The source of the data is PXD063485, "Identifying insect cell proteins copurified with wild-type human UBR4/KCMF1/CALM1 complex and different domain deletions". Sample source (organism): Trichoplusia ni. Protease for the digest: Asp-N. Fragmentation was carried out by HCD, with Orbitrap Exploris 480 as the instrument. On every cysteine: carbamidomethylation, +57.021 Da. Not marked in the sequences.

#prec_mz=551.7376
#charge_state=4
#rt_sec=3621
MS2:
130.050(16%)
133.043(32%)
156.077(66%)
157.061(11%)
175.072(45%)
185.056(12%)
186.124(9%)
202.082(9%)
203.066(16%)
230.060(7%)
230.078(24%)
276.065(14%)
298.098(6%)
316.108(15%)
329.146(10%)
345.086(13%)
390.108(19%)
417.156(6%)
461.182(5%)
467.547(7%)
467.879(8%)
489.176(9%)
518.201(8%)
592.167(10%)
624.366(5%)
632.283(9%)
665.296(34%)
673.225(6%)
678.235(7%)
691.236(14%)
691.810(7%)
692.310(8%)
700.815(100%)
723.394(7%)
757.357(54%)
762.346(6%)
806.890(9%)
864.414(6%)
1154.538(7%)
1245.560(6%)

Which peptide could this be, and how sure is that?
DSCDNVIAGFRYKCTTCH
Match probability: 99%

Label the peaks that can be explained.
  133.04 imm. C(cam)
  156.08 y1
  175.07 a2
  185.06 b2-H2O
  202.08 internal DN-CO
  203.07 b2
  230.08 internal DN
  276.07 internal CD
  298.10 y2-H2O
  316.11 y2
  329.15 internal DNV
  345.09 b3-H2O
  390.11 internal CDN
  417.16 y3
  467.55 y11^3+
  467.88 y11^3+ iso1
  489.18 internal CDNV
  518.20 y4
  592.17 b5
  665.30 y10^2+
  673.23 b6-H2O
  678.24 y5
  691.24 b6
  691.81 y11-H2O^2+
  692.31 y11-H2O^2+ iso1
  700.82 y11^2+
  757.36 y12^2+
  806.89 y13^2+

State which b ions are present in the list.
b2, b5 and b6.